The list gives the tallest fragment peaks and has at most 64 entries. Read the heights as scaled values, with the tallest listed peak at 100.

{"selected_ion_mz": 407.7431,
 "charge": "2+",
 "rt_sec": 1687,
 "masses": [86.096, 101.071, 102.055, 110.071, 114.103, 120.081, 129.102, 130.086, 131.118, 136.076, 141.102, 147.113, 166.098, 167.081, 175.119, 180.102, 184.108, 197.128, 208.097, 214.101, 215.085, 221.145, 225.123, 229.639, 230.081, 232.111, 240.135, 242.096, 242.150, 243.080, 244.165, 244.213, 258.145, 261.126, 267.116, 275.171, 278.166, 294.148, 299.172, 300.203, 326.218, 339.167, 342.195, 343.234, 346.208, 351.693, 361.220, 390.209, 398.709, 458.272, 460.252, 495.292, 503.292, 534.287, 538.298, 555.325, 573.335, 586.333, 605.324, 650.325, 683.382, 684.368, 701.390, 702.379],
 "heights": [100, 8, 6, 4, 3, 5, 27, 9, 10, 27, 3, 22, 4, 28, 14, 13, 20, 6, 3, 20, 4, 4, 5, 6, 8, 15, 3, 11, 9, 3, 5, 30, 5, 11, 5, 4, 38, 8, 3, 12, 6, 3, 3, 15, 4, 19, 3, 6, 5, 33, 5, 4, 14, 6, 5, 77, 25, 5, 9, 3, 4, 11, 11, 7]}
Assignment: IQLNAQK
Certainty: confident, 99%
Modifications: none; Mass error: +1.0 ppm; Matched intensity: 31%; From protein: Diaphanous protein, putative (EHI_125300, C4M622); Precursor neutral mass: 813.472 Da
Identified fragments: 147.113 -> y1, 275.171 -> y2, 346.208 -> y3, 460.252 -> y4, 573.335 -> y5, 701.390 -> y6, 242.150 -> b2, 129.102 -> y1-H2O, 130.086 -> y1-NH3, 258.145 -> y2-NH3, 684.368 -> y6-NH3, 225.123 -> b2-NH3, 299.172 -> int LNA, 86.096 -> immonium L/I, 101.071 -> immonium Q

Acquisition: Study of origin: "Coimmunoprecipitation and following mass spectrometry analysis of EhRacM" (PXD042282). The sample analysed here came from Entamoeba histolytica HM-1:IMSS. DSP crosslinking, anti-HA agarose immunoprecipitation, HA-peptide elution; SP3 cleanup, reduction/alkylation, on-bead trypsin digestion; nanoLC C18 reverse-phase, Orbitrap Fusion Lumos DDA with HCD; Mascot/Scaffold search. Conditions of this sample: strain: HM-1:IMSS; material: trophozoites; genotype: empty vector (pEhEx-HA mock); treatment: DSP crosslinking; medium: BIS medium; extract: anti-HA co-immunoprecipitation eluate. The proteins were cleaved with trypsin. The instrument used was Orbitrap Fusion Lumos.